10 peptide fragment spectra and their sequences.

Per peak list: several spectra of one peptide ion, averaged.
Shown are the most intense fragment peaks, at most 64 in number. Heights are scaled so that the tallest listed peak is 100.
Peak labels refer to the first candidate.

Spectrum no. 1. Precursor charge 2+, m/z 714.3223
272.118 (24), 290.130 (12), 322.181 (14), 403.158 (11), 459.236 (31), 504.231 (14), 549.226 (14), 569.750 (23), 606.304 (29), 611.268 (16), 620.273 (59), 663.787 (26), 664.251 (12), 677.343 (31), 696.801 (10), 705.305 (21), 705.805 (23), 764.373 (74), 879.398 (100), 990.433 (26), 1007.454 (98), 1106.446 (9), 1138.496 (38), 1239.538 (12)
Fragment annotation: 322.181 (y2 +FR) | 459.236 (y3 +H) | 606.304 (y4 +F) | 677.343 (y5 +A) | 764.373 (y6 +S) | 879.398 (y7 +D) | 1007.454 (y8 +Q) | 504.231 (y8++) | 1138.496 (y9 +M) | 569.750 (y9++) | 1239.538 (y10 +T) | 620.273 (y10++) | 663.787 (y11++ +S) | 290.130 (b3 +TST) | 549.226 (b5 +MQ) | 664.251 (b6 +D) | 1106.446 (b10) | 990.433 (y8-NH3) | 611.268 (y10-H2O++) | 272.118 (b3-H2O) | 403.158 (b4-H2O) | 705.305 (precursor-H2O++) | 705.805 (precursor-NH3++)
Call: TSTMQDSAFHFR (99%)
Chemical formula: C61H90N18O20S

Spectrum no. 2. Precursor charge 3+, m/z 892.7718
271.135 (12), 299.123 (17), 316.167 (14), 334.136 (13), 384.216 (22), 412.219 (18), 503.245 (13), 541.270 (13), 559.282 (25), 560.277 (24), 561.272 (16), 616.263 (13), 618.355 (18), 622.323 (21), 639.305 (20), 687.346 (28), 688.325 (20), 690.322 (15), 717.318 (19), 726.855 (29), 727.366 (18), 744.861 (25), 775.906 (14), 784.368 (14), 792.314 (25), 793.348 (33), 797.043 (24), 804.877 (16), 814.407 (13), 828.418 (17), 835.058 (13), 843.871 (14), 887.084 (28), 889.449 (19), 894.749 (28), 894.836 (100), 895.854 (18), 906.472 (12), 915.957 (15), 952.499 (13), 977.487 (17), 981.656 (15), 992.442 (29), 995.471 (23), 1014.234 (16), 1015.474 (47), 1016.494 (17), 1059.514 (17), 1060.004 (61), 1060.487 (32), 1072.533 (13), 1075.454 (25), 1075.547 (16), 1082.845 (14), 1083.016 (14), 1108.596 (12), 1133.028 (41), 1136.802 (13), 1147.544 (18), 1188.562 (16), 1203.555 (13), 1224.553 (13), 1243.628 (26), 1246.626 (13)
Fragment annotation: 889.449 (y7) | 1075.547 (y9 +VS) | 1243.628 (y11 +PA) | 622.323 (y11++) | 744.861 (y13++ +NM) | 995.471 (y17++) | 1059.514 (y18++ +Q) | 1133.028 (y19++ +F) | 1246.626 (y21++ +NL) | 299.123 (b3 +SPN) | 412.219 (b4 +L) | 559.282 (b5 +F) | 687.346 (b6 +Q) | 1075.454 (b9 +C[Carbamidomethyl]DL) | 1188.562 (b10 +L) | 906.472 (y16-H2O++) | 541.270 (b5-H2O) | 271.135 (a3) | 384.216 (a4) | 887.084 (precursor-NH3+++)
Call: SPNLFQC[Carbamidomethyl]DLLNMPAVSQLEKDEK (90%)
Chemical formula: C115H186N30O39S2

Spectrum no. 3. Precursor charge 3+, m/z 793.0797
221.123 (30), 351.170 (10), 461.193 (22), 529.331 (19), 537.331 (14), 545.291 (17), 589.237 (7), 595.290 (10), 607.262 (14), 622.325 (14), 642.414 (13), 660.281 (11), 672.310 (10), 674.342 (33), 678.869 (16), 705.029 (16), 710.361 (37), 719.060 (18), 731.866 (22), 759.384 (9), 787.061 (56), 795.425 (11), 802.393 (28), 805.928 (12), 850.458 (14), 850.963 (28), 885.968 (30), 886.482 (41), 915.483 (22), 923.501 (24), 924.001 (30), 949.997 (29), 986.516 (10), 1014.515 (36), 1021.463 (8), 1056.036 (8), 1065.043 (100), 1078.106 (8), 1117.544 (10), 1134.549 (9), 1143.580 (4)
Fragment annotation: 545.291 (y4) | 674.342 (y5 +E) | 802.393 (y6 +Q) | 915.483 (y7 +I) | 986.516 (y8 +A) | 622.325 (y10++ +KE) | 678.869 (y11++ +L) | 850.458 (y14++ +ETL) | 885.968 (y15++ +A) | 949.997 (y16++ +Q) | 1014.515 (y17++ +E) | 1065.043 (y18++ +T) | 710.361 (y18+++) | 759.384 (y19+++ +F) | 607.262 (b5) | 1021.463 (b9) | 1134.549 (b10 +L) | 731.866 (b13++ +KEA) | 1056.036 (y18-H2O++) | 461.193 (b4-H2O) | 660.281 (b6-H2O) | 1117.544 (b10-NH3) | 221.123 (a2) | 787.061 (precursor-H2O+++) | 850.963 (y14++ iso1) | 886.482 (y15++ iso1)
Call: TFTEQAETLLKEAIQEQLER (99%)
Chemical formula: C103H169N27O37

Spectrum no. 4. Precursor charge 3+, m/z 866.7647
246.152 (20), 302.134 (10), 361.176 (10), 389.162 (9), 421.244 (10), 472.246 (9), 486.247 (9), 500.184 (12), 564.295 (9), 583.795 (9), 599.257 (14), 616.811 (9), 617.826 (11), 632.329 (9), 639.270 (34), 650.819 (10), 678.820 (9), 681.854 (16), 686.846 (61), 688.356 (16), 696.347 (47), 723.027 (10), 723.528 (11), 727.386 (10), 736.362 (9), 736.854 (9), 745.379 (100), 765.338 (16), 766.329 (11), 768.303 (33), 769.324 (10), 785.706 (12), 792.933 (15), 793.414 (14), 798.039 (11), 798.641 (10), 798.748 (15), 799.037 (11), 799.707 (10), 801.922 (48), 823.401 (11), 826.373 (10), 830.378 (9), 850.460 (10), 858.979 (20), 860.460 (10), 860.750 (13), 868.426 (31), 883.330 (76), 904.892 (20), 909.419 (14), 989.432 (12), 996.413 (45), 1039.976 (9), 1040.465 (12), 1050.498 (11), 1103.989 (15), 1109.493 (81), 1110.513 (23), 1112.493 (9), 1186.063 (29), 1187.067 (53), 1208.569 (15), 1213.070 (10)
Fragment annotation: 246.152 (y2 +AR) | 361.176 (y3 +D) | 639.270 (y5 +DY) | 768.303 (y6 +E) | 883.330 (y7 +D) | 996.413 (y8 +L) | 1109.493 (y9 +L) | 1208.569 (y10 +V) | 1186.063 (y21++) | 616.811 (b11++) | 745.379 (b14++ +SAV) | 801.922 (b15++ +L) | 564.295 (b10-H2O++) | 686.846 (b13-H2O++) | 793.414 (b15-NH3++) | 860.750 (precursor-H2O+++) | 1110.513 (y9 iso1)
Call: QVPQIHQNLSSSAVLLDEDYDAR (90%)
Chemical formula: C111H176N32O40

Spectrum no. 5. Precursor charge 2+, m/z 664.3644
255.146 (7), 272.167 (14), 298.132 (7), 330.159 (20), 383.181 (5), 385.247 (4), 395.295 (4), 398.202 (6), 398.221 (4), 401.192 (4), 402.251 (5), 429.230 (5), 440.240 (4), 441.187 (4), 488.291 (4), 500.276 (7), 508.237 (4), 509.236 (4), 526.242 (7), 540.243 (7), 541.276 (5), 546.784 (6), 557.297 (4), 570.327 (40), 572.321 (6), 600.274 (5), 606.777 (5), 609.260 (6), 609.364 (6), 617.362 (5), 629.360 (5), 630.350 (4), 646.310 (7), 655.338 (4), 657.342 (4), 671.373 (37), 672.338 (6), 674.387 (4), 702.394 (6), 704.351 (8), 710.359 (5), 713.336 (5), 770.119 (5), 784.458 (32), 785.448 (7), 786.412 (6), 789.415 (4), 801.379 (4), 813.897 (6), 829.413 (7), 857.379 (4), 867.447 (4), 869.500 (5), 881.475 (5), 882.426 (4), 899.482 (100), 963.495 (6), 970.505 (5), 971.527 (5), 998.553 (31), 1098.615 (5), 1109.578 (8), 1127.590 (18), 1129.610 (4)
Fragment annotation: 272.167 (y2 +PR) | 385.247 (y3 +L) | 570.327 (y5 +AN) | 671.373 (y6 +T) | 784.458 (y7 +L) | 899.482 (y8 +D) | 998.553 (y9 +V) | 1127.590 (y10 +E) | 330.159 (b3 +SIE) | 429.230 (b4 +V) | 657.342 (b6 +DL) | 829.413 (b8 +TA) | 255.146 (y2-NH3) | 881.475 (y8-H2O) | 1109.578 (y10-H2O) | 526.242 (b5-H2O) | 655.338 (precursor-H2O++) | 401.192 (int DLTA) | 785.448 (y7 iso1)
Call: SIEVDLTANLPR (99%)
Chemical formula: C57H98N16O20

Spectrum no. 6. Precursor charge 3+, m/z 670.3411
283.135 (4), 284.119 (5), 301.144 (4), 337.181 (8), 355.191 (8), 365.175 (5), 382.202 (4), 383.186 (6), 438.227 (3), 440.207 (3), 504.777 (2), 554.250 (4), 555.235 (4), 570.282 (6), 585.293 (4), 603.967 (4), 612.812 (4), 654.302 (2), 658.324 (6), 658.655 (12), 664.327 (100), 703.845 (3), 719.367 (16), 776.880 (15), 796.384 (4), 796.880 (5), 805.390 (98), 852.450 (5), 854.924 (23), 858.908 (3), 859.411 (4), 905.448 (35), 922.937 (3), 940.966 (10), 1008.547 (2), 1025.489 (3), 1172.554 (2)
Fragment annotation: 438.227 (y3 +YQK) | 585.293 (y4 +F) | 852.450 (y7 +PGI) | 1008.547 (y8 +R) | 504.777 (y8++) | 612.812 (y10++ +TD) | 719.367 (y12++ +VN) | 776.880 (y13++ +D) | 805.390 (y14++ +G) | 854.924 (y15++ +V) | 570.282 (y15+++) | 905.448 (y16++ +T) | 603.967 (y16+++) | 940.966 (y17++ +A) | 301.144 (b3 +QAT) | 796.384 (y14-H2O++) | 796.880 (y14-NH3++) | 283.135 (b3-H2O) | 284.119 (b3-NH3) | 382.202 (b4-H2O) | 383.186 (b4-NH3) | 440.207 (b5-NH3) | 554.250 (b6-H2O) | 555.235 (b6-NH3) | 654.302 (b7-NH3) | 703.845 (b14-H2O++) | 858.908 (b16-H2O++) | 922.937 (b17-H2O++) | 664.327 (precursor-H2O+++) | 859.411 (b16-H2O++ iso1)
Call: QATVGDVNTDRPGIFYQK (99%)
Chemical formula: C88H137N25O29

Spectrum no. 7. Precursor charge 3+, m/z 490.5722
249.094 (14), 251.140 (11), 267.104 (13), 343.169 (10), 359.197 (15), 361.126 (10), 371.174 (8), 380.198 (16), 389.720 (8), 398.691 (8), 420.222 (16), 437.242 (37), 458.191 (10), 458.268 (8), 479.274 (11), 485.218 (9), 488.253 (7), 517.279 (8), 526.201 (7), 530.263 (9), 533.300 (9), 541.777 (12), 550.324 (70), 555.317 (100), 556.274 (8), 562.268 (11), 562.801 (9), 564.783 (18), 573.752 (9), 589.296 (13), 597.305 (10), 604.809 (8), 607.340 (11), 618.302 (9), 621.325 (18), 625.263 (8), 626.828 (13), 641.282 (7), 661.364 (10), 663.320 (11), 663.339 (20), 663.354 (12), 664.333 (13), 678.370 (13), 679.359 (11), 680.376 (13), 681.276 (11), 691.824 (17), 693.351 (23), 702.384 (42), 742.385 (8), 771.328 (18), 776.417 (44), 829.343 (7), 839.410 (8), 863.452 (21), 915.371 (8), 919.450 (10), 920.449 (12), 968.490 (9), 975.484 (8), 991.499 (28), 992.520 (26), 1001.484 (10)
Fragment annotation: 359.197 (y3 +PSR) | 458.268 (y4 +V) | 555.317 (y5 +P) | 702.384 (y6 +F) | 420.222 (y7++ +H) | 968.490 (y8 +E) | 663.320 (y11++ +DEI) | 691.824 (y12++ +G) | 915.371 (b8) | 458.191 (b8++) | 597.305 (y10-NH3++)
Call: SGDEIEHFPVPSR (99%)
Chemical formula: C64H96N18O22

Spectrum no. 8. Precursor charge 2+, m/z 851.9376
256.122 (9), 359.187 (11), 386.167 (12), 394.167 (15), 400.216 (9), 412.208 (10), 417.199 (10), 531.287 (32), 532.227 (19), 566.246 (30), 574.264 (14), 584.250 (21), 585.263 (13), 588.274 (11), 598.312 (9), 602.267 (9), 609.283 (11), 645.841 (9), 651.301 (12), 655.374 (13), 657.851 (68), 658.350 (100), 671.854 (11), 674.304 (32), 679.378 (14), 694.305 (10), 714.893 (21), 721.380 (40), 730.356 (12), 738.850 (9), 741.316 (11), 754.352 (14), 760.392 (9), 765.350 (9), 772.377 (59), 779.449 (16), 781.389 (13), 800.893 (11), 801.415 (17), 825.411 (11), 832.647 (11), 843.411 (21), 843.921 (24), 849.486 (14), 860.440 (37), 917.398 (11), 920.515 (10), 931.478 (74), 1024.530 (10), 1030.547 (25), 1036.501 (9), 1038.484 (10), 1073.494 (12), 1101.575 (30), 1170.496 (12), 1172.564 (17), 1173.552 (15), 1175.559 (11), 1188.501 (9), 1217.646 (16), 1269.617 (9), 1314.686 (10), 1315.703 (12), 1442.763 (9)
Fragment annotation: 531.287 (y5) | 860.440 (y8 +TEV) | 931.478 (y9 +A) | 1030.547 (y10 +V) | 1101.575 (y11 +A) | 721.380 (y15++) | 602.267 (b7) | 772.377 (b9 +AV) | 843.411 (b10 +A) | 1073.494 (b12 +TE) | 1172.564 (b13 +V) | 1269.617 (b14 +P) | 584.250 (b7-H2O) | 754.352 (b9-H2O) | 825.411 (b10-H2O) | 256.122 (int SPA) | 412.208 (int PATAA) | 585.263 (b7-H2O iso1) | 1173.552 (b13 iso1)
Call: SSSPATAAVATEVPGVMK (90%)
Chemical formula: C72H123N19O26S

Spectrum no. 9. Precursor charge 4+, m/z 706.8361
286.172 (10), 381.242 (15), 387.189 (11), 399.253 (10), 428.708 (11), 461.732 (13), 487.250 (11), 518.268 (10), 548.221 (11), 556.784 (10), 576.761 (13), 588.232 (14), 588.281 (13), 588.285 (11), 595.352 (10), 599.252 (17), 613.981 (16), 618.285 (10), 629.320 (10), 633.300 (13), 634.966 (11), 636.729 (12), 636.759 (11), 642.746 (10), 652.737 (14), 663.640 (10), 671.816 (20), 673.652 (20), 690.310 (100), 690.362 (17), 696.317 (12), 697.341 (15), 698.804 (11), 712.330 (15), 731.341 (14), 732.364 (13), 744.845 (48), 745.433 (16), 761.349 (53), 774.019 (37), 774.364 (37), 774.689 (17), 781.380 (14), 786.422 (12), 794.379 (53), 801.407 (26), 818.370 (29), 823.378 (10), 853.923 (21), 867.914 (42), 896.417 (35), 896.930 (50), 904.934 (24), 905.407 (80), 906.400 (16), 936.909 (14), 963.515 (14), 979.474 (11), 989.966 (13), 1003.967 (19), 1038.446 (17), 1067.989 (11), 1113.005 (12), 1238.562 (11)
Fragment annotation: 518.268 (y4) | 633.300 (y5 +N[Deamidated]) | 690.310 (y6 +G) | 761.349 (y7 +A) | 818.370 (y8 +G) | 905.407 (y9 +S) | 599.252 (b6) | 712.330 (b7 +I) | 556.784 (b10++ +FRP) | 744.845 (b13++ +DNF) | 794.379 (b14++ +V) | 867.914 (b15++ +F) | 896.417 (b16++ +G) | 1003.967 (b18++ +QS) | 1067.989 (b20++ +GA) | 731.341 (b21+++ +G) | 896.930 (b16++ iso1) | 906.400 (y9 iso1)
Call: SGPYGHIFRPDNFVFGQSGAGN[Deamidated]NWAK (90%); or SGPYGHIFRPDNFVFGQSGAGNN[Deamidated]WAK (10%)
Chemical formula: C129H178N36O37

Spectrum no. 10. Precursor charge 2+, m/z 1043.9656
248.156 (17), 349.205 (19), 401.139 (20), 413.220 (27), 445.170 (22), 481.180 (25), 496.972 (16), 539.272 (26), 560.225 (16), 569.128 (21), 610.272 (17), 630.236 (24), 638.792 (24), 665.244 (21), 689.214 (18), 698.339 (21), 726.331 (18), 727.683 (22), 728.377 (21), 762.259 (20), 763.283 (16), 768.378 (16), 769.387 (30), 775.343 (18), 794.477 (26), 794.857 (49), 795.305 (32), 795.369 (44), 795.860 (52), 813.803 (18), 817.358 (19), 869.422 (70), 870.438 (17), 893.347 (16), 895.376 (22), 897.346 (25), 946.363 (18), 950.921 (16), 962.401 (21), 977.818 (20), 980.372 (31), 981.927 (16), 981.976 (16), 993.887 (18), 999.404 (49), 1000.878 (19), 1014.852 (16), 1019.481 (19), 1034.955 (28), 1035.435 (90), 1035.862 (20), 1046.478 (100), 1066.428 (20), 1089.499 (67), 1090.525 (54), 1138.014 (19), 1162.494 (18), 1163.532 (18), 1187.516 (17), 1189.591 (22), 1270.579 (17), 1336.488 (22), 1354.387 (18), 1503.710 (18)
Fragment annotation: 248.156 (y2 +TK) | 349.205 (y3 +T) | 768.378 (y7) | 869.422 (y8 +T) | 1089.499 (y10 +GY) | 481.180 (b4) | 794.857 (y14-H2O++) | 665.244 (b5-H2O) | 980.372 (b8-H2O) | 1034.955 (precursor-H2O++) | 1035.435 (precursor-NH3++) | 795.369 (y14-H2O++ iso1) | 795.860 (y14-H2O++ iso2) | 870.438 (y8 iso1)
Call: TSYEW[Oxidation]DTVGYTASFNTTK (90%)
Chemical formula: C93H131N21O34

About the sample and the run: Origin (species): Zea mays. Ions fragmented via CID.